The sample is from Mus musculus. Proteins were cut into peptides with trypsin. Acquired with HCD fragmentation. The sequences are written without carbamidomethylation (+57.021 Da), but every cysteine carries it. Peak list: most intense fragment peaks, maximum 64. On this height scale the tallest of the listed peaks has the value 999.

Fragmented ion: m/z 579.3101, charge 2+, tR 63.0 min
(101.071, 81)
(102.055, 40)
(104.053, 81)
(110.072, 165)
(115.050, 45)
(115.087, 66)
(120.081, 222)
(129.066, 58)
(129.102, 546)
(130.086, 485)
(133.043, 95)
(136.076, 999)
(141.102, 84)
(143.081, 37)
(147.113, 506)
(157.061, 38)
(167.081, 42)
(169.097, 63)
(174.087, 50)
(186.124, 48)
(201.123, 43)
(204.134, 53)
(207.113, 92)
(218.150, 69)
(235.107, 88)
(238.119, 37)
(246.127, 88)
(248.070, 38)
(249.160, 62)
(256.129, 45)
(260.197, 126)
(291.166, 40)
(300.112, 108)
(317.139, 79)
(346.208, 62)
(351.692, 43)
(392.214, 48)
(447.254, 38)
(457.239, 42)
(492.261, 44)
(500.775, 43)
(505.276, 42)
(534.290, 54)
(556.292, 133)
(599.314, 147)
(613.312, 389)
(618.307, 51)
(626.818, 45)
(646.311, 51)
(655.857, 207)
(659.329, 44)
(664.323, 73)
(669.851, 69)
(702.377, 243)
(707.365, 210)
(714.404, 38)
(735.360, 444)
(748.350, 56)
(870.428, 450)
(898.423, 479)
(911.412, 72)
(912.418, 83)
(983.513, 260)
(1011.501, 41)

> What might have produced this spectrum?
- CRIFSAYIK (confidence 99%)

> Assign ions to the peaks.
136.076: Y immonium, 129.102: y1-H2O, 147.113: y1, 130.086: y1-NH3, 898.423: b7, 870.428: a7, 735.360: b6, 983.513: a8, 120.081: F immonium, 707.365: a6, 260.197: y2, 300.112: b2-NH3, 133.043: a1, 207.113: int. FS-CO, 235.107: int. FS, 317.139: b2, 664.323: b5, 646.311: b5-H2O, 1011.501: b8, 291.166: y5++

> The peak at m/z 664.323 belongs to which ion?
The ion observed at m/z 664.323 is b5. It represents the first 5 residues (CRIFS), charge 1+.

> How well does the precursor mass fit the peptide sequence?
The calculated m/z comes out at 579.3104, for an error of -0.6 ppm.